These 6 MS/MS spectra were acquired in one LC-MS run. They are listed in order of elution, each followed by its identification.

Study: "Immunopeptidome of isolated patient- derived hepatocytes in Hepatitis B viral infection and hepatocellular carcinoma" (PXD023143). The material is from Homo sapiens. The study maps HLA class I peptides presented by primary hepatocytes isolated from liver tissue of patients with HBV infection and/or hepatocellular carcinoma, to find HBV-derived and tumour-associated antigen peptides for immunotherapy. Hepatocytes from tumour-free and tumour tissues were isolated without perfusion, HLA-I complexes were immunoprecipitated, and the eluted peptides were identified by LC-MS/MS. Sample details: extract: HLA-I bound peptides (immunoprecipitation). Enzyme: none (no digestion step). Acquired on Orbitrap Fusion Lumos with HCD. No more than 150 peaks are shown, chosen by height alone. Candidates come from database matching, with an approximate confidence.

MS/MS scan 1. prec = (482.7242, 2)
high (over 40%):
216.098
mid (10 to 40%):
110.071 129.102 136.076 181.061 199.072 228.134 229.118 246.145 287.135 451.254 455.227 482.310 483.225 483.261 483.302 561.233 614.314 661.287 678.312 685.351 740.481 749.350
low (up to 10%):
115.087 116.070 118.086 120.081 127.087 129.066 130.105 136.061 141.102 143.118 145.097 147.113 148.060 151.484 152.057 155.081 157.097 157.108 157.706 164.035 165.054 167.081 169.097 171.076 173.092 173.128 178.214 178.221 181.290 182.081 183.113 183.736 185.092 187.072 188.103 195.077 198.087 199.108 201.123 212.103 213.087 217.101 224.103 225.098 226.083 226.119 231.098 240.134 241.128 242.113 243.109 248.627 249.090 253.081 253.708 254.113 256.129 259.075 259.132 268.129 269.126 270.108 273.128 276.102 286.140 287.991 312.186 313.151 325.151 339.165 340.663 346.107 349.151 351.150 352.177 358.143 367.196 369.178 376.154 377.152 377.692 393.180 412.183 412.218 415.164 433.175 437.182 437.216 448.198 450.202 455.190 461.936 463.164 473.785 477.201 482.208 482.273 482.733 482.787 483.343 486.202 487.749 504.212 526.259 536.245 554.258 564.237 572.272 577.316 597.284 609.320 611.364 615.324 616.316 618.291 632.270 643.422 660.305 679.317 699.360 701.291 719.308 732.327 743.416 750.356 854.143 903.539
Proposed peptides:
1) SQAPSTM[+15.9949]QV (99%)
Mods: oxidation on M7 | Theoretical neutral mass: 963.4331 Da | Mass error: +0.7 ppm | Cleavages seen: 5 of 8 | Protein match: Serum response factor (SRF, P11831) | Stretches of unproven order: S1-Q2, P4-T6
Peak annotations: y1 at 118.086, a2 at 188.103, b2-H2O at 198.087, b2-NH3 at 199.072, b2 at 216.098, b2 iso1 at 217.101, y2-H2O at 228.134, y2-NH3 at 229.118, y2 at 246.145, int. APS at 256.129, int. PST-H2O at 268.129, b3-H2O at 269.126, b3-NH3 at 270.108, int. PST at 286.140, b3 at 287.135, y3-NH3 at 376.154, int. TM[+15.9949]Q at 377.152, y3 at 393.180, int. PSTM[+15.9949] at 433.175, y4-NH3 at 477.201, b6-H2O at 554.258, int. PSTM[+15.9949]Q at 561.233, y5-NH3 at 564.237, b6 at 572.272, y6-CH4SO at 614.314, y6-H2O at 660.305, y6-NH3 at 661.287, y6 at 678.312, y6 iso1 at 679.317, y7-CH4SO at 685.351, b7-H2O at 701.291, b7 at 719.308, y7-NH3 at 732.327, y7 at 749.350, y7 iso1 at 750.356

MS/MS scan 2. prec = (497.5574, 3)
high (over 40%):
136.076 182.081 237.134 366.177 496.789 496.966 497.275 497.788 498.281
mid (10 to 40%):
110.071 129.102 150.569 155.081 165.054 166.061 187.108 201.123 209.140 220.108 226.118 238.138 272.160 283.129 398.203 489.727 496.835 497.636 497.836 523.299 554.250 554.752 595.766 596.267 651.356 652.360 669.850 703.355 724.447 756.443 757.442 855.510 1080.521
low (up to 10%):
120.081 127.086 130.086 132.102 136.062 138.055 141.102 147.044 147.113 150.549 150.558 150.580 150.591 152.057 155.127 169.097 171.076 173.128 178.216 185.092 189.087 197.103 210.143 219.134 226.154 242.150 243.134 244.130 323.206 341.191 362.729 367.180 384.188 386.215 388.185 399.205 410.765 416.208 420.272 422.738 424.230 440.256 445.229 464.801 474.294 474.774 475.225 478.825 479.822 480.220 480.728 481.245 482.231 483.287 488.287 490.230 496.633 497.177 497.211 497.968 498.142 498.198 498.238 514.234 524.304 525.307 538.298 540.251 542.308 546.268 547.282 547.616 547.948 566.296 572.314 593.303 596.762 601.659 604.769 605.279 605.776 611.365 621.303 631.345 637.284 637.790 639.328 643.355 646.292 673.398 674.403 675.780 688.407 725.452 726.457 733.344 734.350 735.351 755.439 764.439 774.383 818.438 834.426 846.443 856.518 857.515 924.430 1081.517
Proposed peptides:
1) VTDHIHAGM[+15.9949]ETTY (99%)
Mods: oxidation on M9 | Theoretical neutral mass: 1489.6507 Da | Mass error: -0.2 ppm | Cleavages seen: 9 of 12 | Protein match: Ceruloplasmin (CP, P00450) | Stretches of unproven order: V1-T2, D3-I5
Peak annotations: H immonium at 110.071, Y immonium at 136.076, a2 at 173.128, y1 at 182.081, b2 at 201.123, y2 at 283.129, int. DHI at 366.177, int. DHI iso1 at 367.180, b8^2 at 416.208, b9-H2O^2 at 480.728, b9^2 at 489.727, b9^2 iso1 at 490.230, a5 at 538.298, b10^2 at 554.250, b10^2 iso1 at 554.752, b5 at 566.296, b11-H2O^2 at 595.766, b11-H2O^2 iso1 at 596.267, b11^2 at 604.769, b12-H2O^2 at 646.292, b6 at 703.355, b7 at 774.383

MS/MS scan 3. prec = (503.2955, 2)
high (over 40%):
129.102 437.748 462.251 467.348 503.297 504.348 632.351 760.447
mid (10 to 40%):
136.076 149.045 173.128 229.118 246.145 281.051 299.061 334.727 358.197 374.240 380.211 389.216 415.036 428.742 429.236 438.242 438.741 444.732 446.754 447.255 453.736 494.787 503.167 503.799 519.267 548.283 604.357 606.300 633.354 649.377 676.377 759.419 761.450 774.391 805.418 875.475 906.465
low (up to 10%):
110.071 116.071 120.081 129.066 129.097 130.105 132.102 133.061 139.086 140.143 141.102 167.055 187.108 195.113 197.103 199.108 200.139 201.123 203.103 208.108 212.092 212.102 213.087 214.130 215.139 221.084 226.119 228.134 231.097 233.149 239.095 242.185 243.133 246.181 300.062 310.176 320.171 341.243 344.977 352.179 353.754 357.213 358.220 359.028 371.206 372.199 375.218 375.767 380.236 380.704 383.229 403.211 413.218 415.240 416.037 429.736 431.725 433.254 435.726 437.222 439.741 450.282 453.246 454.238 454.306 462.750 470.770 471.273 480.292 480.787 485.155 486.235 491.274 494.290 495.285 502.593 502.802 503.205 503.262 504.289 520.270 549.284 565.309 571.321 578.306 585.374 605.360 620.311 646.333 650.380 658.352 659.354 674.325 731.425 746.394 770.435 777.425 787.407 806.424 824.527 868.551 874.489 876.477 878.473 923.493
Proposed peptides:
1) GRSAFIKNI (98%)
Mods: none | Theoretical neutral mass: 1004.5767 Da | Mass error: -0.3 ppm | Cleavages seen: 6 of 8 | Protein match: p21-activated protein kinase-interacting protein 1 (PAK1IP1, Q9NWT1) | Stretches of unproven order: G1-R2, S3-A4
Peak annotations: F immonium at 120.081, y1 at 132.102, b2-NH3 at 197.103, b2 at 214.130, y2-H2O at 228.134, y2-NH3 at 229.118, y2 at 246.145, y3-NH3 at 357.213, b4 at 372.199, y3 at 374.240, b8-H2O^2 at 428.742, b8-NH3^2 at 429.236, b8-NH3^2 iso1 at 429.736, b8^2 at 437.748, a5 at 491.274, prec-H2O^2 at 494.290, prec-NH3^2 at 494.787, prec-NH3^2 iso1 at 495.285, prec^2 at 503.297, prec^2 iso1 at 503.799, b5 at 519.267, b5 iso1 at 520.270, a6 at 604.357, a6 iso1 at 605.360, b6 at 632.351, b6 iso1 at 633.354, b7 at 760.447, b7 iso1 at 761.450, b8 at 874.489

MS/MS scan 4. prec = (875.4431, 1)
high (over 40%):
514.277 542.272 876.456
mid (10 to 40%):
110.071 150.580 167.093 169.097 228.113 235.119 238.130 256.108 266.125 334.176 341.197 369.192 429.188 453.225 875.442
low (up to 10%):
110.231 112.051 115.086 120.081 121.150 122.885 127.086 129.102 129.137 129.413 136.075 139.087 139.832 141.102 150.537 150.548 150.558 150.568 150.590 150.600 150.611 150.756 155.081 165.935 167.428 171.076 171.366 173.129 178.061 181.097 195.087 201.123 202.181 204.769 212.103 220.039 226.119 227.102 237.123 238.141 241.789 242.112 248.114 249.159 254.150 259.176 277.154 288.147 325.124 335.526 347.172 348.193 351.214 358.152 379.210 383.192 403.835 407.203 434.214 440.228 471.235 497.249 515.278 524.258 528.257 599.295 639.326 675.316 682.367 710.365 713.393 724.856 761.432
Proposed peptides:
1) YIAGHPAF (99%)
Mods: none | Theoretical neutral mass: 874.4337 Da | Mass error: +2.4 ppm | Cleavages seen: 6 of 7 | Protein match: Heterogeneous nuclear ribonucleoprotein L (HNRNPL, P14866) | Stretches of unproven order: Y1-I2
Peak annotations: H immonium at 110.071, F immonium at 120.081, Y immonium at 136.075, y2 at 237.123, a2 at 249.159, int. AGH at 266.125, b2 at 277.154, y3 at 334.176, b3 at 348.193, int. IAGH at 379.210, y4-H2O at 453.225, y4 at 471.235, a5 at 514.277, a5 iso1 at 515.278, b5-H2O at 524.258, y5 at 528.257, b5 at 542.272, y6 at 599.295, b6 at 639.326, a7 at 682.367, b7 at 710.365, prec at 875.442

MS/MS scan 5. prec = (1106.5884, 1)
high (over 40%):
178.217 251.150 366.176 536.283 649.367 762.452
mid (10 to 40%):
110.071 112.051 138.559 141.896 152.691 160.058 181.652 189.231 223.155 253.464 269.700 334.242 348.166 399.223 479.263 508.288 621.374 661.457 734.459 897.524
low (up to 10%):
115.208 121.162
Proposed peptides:
1) HLDLGILYY (99%)
Mods: none | Theoretical neutral mass: 1105.5808 Da | Mass error: +0.3 ppm | Cleavages seen: 6 of 8 | Protein match: UDP-N-acetylglucosamine--dolichyl-phosphate N-acetylglucosaminephosphotransferase (DPAGT1, Q9H3H5) | Stretches of unproven order: H1-L2
Peak annotations: H immonium at 110.071, a2 at 223.155, b2 at 251.150, b3 at 366.176, int. LDLG at 399.223, b4 at 479.263, a5 at 508.288, b5 at 536.283, a6 at 621.374, b6 at 649.367, a7 at 734.459, b7 at 762.452

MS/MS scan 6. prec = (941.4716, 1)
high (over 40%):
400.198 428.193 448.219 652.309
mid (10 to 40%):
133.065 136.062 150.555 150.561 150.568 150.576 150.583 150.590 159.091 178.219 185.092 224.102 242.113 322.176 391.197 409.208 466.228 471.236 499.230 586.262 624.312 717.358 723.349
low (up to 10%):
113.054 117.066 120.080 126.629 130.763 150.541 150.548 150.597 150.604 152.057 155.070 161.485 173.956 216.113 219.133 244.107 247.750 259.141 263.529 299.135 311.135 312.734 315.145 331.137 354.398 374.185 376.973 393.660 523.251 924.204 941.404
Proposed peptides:
1) [-17.0265]-QLPSGWASI (99%)
Mods: cyclisation to pyroglutamate on the N-terminus | Theoretical neutral mass: 940.4654 Da | Mass error: -1.2 ppm | Cleavages seen: 6 of 8 | Protein match: Signal transducer and activator of transcription 1-alpha/beta (STAT1, P42224) | Stretches of unproven order: Q1-L2, S8-I9
Peak annotations: W immonium at 159.091, y2 at 219.133, int. PSG-H2O at 224.102, int. PSG at 242.113, int. GWA at 315.145, b3 at 322.176, int. SGW at 331.137, b4-H2O at 391.197, b4 at 409.208, int. PSGW at 428.193, b5-H2O at 448.219, b5 at 466.228, int. PSGWA at 499.230, int. PSGWAS at 586.262, a6 at 624.312, b6 at 652.309, y7 at 717.358, b7 at 723.349